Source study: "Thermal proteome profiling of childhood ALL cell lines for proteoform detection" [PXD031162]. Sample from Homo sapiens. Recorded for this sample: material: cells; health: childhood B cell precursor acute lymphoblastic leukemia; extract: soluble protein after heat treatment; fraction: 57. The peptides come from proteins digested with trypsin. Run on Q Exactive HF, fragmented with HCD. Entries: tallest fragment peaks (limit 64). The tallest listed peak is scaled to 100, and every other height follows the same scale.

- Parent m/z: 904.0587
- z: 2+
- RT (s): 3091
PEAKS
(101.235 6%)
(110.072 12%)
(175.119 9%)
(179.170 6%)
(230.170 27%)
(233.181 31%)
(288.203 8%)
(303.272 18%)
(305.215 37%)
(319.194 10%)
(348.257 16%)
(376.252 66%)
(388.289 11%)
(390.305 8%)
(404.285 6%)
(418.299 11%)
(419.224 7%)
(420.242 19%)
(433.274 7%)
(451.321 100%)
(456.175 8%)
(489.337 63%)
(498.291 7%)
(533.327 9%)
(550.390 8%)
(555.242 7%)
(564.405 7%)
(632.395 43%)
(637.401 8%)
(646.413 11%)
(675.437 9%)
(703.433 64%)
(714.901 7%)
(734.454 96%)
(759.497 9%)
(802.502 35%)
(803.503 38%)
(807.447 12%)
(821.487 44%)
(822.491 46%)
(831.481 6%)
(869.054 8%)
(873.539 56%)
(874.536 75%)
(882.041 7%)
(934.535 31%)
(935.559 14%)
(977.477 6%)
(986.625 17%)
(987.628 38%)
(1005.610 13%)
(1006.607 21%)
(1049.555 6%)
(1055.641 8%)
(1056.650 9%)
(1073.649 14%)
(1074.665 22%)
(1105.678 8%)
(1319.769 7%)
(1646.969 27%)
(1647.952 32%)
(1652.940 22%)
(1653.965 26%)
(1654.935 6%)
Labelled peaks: 305.22 [intact tag]; 348.26 [a1+]; 376.25 [b1+]; 451.32 [y1+]; 489.34 [b2+]; 632.40 [b3+]; 637.40 [y2+]; 675.44 [a4+]; 703.43 [b4+]; 734.45 [y3+]; 802.50 [b5+]; 821.49 [y4+]; 822.49 [y4+ M+1]; 873.54 [b6+]; 986.63 [b7+]; 1005.61 [y6+]; 1055.64 [b8-H2O+]; 1056.65 [b8-H2O+ M+1]; 1073.65 [b8+]
Top hit: (tmtpro)-AIE(me)AVAISPWK(tmtpro)
Match confidence: 0.90
Alternatives: none found
Calculated monoisotopic mass: 1806.0901 Da | Precursor mass error: +7.1 ppm | Bond coverage: 10 of 10 | Order not fixed by the main ion series: none